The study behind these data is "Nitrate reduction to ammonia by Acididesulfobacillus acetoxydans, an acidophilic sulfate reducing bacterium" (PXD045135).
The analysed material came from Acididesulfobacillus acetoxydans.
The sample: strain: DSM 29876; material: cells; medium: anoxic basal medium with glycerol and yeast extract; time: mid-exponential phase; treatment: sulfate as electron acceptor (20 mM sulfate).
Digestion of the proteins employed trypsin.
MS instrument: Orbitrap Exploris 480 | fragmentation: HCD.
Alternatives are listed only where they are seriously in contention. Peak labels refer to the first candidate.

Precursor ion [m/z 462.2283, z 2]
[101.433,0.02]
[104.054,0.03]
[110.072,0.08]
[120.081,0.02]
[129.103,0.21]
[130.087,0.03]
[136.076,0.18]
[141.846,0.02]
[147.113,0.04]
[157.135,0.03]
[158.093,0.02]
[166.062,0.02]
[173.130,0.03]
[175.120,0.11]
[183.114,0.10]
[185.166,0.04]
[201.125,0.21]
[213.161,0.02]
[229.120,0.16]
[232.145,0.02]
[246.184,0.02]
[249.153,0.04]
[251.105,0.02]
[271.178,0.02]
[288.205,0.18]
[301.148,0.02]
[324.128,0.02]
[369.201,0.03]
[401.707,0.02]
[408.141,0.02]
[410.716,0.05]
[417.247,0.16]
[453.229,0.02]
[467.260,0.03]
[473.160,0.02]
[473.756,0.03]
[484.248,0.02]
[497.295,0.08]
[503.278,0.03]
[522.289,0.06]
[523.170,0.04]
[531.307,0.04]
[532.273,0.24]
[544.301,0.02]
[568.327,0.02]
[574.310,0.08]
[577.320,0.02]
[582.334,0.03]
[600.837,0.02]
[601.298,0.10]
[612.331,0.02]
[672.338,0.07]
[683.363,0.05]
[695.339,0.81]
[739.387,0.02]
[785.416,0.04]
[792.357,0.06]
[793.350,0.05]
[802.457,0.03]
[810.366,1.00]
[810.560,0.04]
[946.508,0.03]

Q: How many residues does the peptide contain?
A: It has 7 residues.

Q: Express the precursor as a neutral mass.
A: 922.442 Da, i.e. (m/z − 1.00728) × 2.

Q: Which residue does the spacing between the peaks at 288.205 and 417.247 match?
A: The separation is 129.042, consistent with glutamate (E) at residue mass 129.043.

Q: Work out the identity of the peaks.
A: 136.076 (imm(Y)), 158.093 (y1-NH3), 175.120 (y1), 201.125 (a2), 229.120 (b2), 271.178 (y2-NH3), 288.205 (y2), 408.141 (int(YDE)), 417.247 (y3), 453.229 (p-H2O^2), 523.170 (int(DYDE)), 532.273 (y4), 695.339 (y5), 792.357 (y6-H2O), 793.350 (y6-NH3), 810.366 (y6)

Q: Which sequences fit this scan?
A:
1. IDYDEIR	almost certain, 99%
Likely also present: SLREDALKLHADHRGK, charge 4, m/z 462.26; its peaks: 147.113 (y1), 497.295 (y4), 601.298 (b5), 672.338 (b6), 683.363 (y6), 785.416 (b7)